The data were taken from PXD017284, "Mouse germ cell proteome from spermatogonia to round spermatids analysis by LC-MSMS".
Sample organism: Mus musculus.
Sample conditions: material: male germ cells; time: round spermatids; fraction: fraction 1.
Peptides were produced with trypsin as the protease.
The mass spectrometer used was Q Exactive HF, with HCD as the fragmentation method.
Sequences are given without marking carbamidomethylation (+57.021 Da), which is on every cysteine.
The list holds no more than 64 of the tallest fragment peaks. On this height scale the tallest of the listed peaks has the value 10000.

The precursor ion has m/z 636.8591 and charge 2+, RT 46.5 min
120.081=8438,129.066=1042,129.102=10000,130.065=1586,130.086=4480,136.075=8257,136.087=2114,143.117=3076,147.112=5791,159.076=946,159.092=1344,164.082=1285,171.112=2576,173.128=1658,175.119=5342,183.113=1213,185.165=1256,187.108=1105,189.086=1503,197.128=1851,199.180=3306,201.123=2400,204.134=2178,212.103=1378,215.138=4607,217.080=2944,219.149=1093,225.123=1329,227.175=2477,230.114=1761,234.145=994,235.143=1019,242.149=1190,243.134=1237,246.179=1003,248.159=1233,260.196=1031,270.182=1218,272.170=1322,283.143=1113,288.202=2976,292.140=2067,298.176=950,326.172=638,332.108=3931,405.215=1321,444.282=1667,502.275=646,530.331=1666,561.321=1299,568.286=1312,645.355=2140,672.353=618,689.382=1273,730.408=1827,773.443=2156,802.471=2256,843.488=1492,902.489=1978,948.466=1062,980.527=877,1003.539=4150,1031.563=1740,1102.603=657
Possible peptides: {"GLVTEKDLELR": "99%"}
Mods: none; Formula: C55H97N15O19; Calculated monoisotopic mass: 1271.7085 Da; Explained intensity: 20%; Measured neutral mass: 1271.704 Da; Residues the ladder does not order: G1-L2, L8-E9
What each peak is:
120.081=8438 unknown,129.066=1042 unknown,129.102=10000 unknown,130.065=1586 unknown,130.086=4480 unknown,136.075=8257 unknown,136.087=2114 unknown,143.117=3076 a2+,147.112=5791 unknown,159.076=946 unknown,159.092=1344 unknown,164.082=1285 unknown,171.112=2576 b2+,173.128=1658 unknown,175.119=5342 y1+,183.113=1213 unknown,185.165=1256 unknown,187.108=1105 unknown,189.086=1503 unknown,197.128=1851 unknown,199.180=3306 unknown,201.123=2400 unknown,204.134=2178 unknown,212.103=1378 unknown,215.138=4607 unknown,217.080=2944 unknown,219.149=1093 unknown,225.123=1329 unknown,227.175=2477 unknown,230.114=1761 unknown,234.145=994 unknown,235.143=1019 unknown,242.149=1190 unknown,243.134=1237 unknown,246.179=1003 unknown,248.159=1233 unknown,260.196=1031 unknown,270.182=1218 b3+,272.170=1322 unknown,283.143=1113 unknown,288.202=2976 y2+,292.140=2067 unknown,298.176=950 unknown,326.172=638 unknown,332.108=3931 unknown,405.215=1321 unknown,444.282=1667 unknown,502.275=646 y8++,530.331=1666 y4+,561.321=1299 unknown,568.286=1312 unknown,645.355=2140 y5+,672.353=618 unknown,689.382=1273 unknown,730.408=1827 unknown,773.443=2156 y6+,802.471=2256 unknown,843.488=1492 unknown,902.489=1978 y7+,948.466=1062 unknown,980.527=877 unknown,1003.539=4150 y8+,1031.563=1740 unknown,1102.603=657 y9+